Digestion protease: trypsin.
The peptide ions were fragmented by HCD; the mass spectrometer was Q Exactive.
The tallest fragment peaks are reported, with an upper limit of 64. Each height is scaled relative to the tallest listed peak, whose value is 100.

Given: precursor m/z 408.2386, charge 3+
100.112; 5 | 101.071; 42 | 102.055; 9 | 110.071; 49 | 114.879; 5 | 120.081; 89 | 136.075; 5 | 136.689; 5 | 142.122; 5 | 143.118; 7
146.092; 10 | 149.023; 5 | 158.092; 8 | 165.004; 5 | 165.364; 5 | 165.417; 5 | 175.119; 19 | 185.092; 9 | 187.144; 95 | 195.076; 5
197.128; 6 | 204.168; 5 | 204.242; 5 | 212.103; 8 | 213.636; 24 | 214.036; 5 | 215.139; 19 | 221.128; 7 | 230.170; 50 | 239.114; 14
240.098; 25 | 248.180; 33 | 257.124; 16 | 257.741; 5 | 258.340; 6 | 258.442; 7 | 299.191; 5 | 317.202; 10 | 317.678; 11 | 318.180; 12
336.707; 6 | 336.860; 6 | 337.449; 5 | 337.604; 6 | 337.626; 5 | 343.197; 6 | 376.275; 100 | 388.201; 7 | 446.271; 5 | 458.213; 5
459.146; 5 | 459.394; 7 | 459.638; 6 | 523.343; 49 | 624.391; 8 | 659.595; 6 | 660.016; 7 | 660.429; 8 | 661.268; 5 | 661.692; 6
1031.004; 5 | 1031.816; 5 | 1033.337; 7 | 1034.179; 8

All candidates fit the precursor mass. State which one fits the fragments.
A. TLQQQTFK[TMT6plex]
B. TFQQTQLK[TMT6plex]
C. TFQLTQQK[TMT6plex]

A; TLQQQTFK[TMT6plex]. The number of matched b and y ions is 5 for A, 1 for B and 1 for C.

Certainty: near certain, 98%
Peak labels: 376.28 y1, 523.34 y2, 624.39 y3, 336.86 y6+++, 215.14 b2, 343.20 b3, 197.13 b2-H2O, 187.14 a2, 101.07 imm Q, 120.08 imm F, 230.17 intact tag